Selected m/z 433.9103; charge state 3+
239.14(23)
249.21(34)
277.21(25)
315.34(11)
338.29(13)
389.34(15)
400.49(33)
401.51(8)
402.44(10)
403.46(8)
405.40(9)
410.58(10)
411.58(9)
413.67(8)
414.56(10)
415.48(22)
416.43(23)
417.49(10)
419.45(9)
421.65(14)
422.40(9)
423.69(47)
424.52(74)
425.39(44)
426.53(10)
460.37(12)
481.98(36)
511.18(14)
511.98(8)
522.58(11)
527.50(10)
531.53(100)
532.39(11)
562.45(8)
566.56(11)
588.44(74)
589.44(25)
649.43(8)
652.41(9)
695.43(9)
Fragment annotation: 562.45 [y4] | 649.43 [y5 +S] | 481.98 [y8^2 +LTV] | 531.53 [y9^2 +V] | 400.49 [y10^3 +H] | 239.14 [b2 +TH] | 338.29 [b3 +V]
Suggested sequence: THVLTVSHHLR
Match probability: 99%
Modified residues: none; Chemical formula: C57H94N20O15; Explained intensity: 27%; Cleavages seen: 5 of 10; Observed mass: 1298.709 Da

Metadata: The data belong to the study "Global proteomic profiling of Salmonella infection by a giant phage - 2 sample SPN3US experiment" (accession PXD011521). Digest: trypsin. These spectra were measured on LTQ Orbitrap Velos. MS2 resolution: low (0.5 m/z tolerance).